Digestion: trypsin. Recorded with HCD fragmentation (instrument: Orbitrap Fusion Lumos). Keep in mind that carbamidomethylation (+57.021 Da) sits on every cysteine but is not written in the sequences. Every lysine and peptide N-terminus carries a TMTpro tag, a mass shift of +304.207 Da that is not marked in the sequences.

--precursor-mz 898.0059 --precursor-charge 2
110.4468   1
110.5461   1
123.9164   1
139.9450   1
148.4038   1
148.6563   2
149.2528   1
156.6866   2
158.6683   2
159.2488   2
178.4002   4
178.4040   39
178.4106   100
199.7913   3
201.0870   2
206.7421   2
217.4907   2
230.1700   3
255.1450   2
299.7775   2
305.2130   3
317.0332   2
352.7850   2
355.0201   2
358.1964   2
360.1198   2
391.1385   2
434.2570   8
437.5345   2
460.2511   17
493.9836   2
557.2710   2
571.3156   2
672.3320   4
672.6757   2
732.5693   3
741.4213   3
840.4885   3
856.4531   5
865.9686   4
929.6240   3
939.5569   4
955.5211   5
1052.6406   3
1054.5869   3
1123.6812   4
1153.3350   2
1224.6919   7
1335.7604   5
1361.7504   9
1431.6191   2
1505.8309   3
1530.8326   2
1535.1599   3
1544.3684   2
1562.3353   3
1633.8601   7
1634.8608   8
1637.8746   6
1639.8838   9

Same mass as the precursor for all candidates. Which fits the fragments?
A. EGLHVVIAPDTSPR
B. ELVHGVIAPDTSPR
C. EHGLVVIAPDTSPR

EHGLVVIAPDTSPR, candidate C. Count of matched b and y ions: 13 for A, 11 for B and 15 for C.

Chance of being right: 99%
Ion assignments: y2-NH3 at 255.1450; whole tag at 305.2130; b1 at 434.2570; y4 at 460.2511; y5-H2O at 557.2710; b2 at 571.3156; y6 at 672.3320; b4 at 741.4213; b5 at 840.4885; y8 at 856.4531; b6 at 939.5569; y9 at 955.5211; b7 at 1052.6406; y10 at 1054.5869; b8 at 1123.6812; y12 at 1224.6919; b10 at 1335.7604; y13 at 1361.7504; b12-H2O at 1505.8309